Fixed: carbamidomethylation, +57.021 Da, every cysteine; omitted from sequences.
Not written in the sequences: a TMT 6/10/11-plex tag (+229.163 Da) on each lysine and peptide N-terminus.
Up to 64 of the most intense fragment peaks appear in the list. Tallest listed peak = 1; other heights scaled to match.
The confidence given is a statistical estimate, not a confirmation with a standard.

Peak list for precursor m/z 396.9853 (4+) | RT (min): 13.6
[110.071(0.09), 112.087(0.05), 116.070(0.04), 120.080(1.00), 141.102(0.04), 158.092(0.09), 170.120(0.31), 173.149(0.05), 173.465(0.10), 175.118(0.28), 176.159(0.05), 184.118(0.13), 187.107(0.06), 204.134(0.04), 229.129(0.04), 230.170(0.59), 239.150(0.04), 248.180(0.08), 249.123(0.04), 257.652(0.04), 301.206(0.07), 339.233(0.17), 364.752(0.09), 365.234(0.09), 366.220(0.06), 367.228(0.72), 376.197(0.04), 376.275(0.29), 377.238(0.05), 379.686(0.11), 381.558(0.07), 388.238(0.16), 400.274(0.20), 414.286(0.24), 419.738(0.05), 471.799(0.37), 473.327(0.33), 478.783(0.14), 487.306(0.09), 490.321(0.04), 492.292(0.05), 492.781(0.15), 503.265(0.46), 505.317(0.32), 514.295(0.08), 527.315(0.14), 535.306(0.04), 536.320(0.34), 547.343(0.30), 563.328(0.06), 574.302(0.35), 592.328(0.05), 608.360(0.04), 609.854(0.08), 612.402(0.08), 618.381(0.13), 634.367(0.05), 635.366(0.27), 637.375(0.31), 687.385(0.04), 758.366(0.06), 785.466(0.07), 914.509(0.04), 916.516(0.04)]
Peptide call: HFEDVVRPK (confident)
Mods: only the fixed ones
Chemical formula: C67[13C]8H119N17[15N]2O18
Precursor error: -4.3 ppm
Share of listed intensity explained: 49%
Bonds covered: 7 of 8
Protein: Xylanolytic transcriptional activator regulatory domain-containing protein (CTHT_0031030, G0S480)
Residues: 223-231
Taxon: Chaetomium thermophilum
Observed mass: 1583.912 Da
Stretches of unproven order: V6-R7
Fragment assignments:
110.071 imm. H
112.087 imm. R-NH3
120.080 imm. F
184.118 b1++
230.170 cleaved tag
257.652 b2++
339.233 a1
364.752 y4++
367.228 b1
376.275 y1
379.686 b4++
414.286 y5++
471.799 y6++
473.327 y2
514.295 b2
527.315 y7-H2O++
536.320 y7++
609.854 y8++
612.402 y3-NH3
758.366 b4

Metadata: The sample originates from Thermochaetoides thermophila. Experimental condition: strain: CGMCC 3.17990; material: mycelium; medium: CCM medium; time: 3 days growth; temperature: 30, 50 and 55 °C mixed in one TMT set; fraction: 9. Digestion was done with trypsin. For these measurements the instrument was Q Exactive Plus and fragmentation was done by HCD.